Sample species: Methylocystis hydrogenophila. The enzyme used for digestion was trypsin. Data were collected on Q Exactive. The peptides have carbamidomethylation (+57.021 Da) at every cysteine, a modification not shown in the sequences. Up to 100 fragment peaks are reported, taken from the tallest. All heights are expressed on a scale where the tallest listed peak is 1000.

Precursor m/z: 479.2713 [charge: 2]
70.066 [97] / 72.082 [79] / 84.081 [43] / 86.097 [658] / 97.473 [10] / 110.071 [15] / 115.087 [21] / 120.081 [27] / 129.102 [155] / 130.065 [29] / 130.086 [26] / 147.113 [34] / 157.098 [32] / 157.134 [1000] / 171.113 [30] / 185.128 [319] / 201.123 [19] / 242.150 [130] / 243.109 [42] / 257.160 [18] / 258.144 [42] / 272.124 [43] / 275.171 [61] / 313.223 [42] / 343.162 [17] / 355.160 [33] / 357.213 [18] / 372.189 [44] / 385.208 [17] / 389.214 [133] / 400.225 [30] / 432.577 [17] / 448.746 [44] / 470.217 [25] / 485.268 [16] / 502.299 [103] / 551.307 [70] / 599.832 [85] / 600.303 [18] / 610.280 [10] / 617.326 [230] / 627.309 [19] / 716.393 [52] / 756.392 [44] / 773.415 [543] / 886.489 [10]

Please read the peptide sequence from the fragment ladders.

The precursor ion (m/z 479.2713, charge 2+) has a neutral mass of 956.528 Da.

From the C-terminus, the y series, with water plus one proton (19.018) as its origin:
y1 147.113: +128.095 = K
y2 275.171: +128.058 = Q
y3 389.214: +114.043 = N
y4 502.299: +113.085 = L/I
y5 617.326: +115.027 = D
y6 716.393: +99.067 = V
y7 773.415: +57.022 = G
The last y ion falls 184.12 short of MH+, which corresponds to a gap, perhaps A + L/I

b fragments, read from the N-terminus, starting with one proton (1.007):
b2 185.128: +184.121 = a gap, perhaps A + L/I
b3 242.150: +57.022 = G

Sequence with mass gaps: [184.121]GVDLNQK. Any L could be I.

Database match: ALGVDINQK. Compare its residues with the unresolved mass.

AL weighs 184.121, for the gap of 184.121.
Its calculated mass is 956.529 Da, and the precursor gives 956.528.

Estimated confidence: 99%
Assignments:
imm V	72.082
imm K-NH3	84.081
imm L/I	86.097
y_1-H2O	129.102
y_1-NH3	130.086
y_1	147.113
GV internal	157.098
a_2	157.134
LG internal	171.113
b_2	185.128
b_3	242.150
NQ internal	243.109
y_2-H2O	257.160
y_2-NH3	258.144
GVD internal	272.124
y_2	275.171
DIN internal	343.162
y_3-NH3	372.189
LGVD internal	385.208
y_3	389.214
y_4-NH3	485.268
y_4	502.299
y_5-NH3	600.303
y_5	617.326
y_6	716.393
y_7-NH3	756.392
y_7	773.415